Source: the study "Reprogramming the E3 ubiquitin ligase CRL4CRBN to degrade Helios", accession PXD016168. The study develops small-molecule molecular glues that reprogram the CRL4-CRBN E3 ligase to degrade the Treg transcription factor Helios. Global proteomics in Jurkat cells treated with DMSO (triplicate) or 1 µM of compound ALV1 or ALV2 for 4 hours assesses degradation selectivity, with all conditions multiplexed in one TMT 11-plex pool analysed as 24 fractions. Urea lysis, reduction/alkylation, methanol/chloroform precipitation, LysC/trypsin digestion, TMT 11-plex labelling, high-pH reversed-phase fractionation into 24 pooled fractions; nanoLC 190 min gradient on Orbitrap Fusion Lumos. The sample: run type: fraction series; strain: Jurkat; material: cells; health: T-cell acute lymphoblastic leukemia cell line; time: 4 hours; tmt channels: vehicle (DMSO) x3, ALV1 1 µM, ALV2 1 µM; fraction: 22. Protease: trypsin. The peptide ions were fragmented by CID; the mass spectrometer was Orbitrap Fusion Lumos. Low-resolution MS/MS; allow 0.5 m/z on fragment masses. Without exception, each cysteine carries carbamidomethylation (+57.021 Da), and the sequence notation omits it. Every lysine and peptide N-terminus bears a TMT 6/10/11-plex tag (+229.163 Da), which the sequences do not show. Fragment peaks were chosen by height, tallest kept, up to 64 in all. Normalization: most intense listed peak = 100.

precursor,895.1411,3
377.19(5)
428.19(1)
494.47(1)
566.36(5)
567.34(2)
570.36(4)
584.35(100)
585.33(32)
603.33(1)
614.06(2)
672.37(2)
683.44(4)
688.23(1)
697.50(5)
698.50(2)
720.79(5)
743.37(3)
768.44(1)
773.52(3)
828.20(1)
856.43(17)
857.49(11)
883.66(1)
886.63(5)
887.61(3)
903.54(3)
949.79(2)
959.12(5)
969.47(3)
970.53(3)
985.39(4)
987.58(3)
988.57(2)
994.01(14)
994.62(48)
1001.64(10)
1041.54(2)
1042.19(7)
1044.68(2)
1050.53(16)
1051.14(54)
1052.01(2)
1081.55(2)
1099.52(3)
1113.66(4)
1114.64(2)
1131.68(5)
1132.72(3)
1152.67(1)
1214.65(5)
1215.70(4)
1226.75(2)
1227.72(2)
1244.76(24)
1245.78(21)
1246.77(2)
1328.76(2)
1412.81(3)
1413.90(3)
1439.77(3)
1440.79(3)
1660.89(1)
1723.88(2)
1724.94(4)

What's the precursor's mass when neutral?
Result 2682.401 Da; calc: (m/z − 1.00728) × 3.

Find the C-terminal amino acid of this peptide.
Arginine, R.

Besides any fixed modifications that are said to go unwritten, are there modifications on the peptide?
The answer is no.

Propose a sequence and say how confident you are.
FPEGLITGSLPASCQQALPPGSAR - very high

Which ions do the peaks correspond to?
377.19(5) b1
428.19(1) none
494.47(1) none
566.36(5) none
567.34(2) none
570.36(4) none
584.35(100) y6
585.33(32) y6 M+1
603.33(1) b3
614.06(2) none
672.37(2) none
683.44(4) none
688.23(1) none
697.50(5) y7
698.50(2) y7 M+1
720.79(5) none
743.37(3) none
768.44(1) y8
773.52(3) b5
828.20(1) none
856.43(17) none
857.49(11) none
883.66(1) none
886.63(5) b6
887.61(3) b6 M+1
903.54(3) none
949.79(2) none
959.12(5) none
969.47(3) none
970.53(3) none
985.39(4) none
987.58(3) b7
988.57(2) b7 M+1
994.01(14) b17²⁺
994.62(48) none
1001.64(10) none
1041.54(2) none
1042.19(7) none
1044.68(2) b8
1050.53(16) b18²⁺
1051.14(54) none
1052.01(2) none
1081.55(2) none
1099.52(3) none
1113.66(4) b9-H2O
1114.64(2) b9-H2O M+1
1131.68(5) b9
1132.72(3) b9 M+1
1152.67(1) none
1214.65(5) none
1215.70(4) none
1226.75(2) none
1227.72(2) none
1244.76(24) b10
1245.78(21) b10 M+1
1246.77(2) none
1328.76(2) none
1412.81(3) b12
1413.90(3) b12 M+1
1439.77(3) y14
1440.79(3) y14 M+1
1660.89(1) none
1723.88(2) none
1724.94(4) none

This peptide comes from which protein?
Centrosomal protein of 41 kDa (CEP41, Q9BYV8), residues 261 to 284.

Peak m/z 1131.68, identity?
That peak, m/z 1131.68, is b9: the first 9 residues (FPEGLITGS), charge 1+.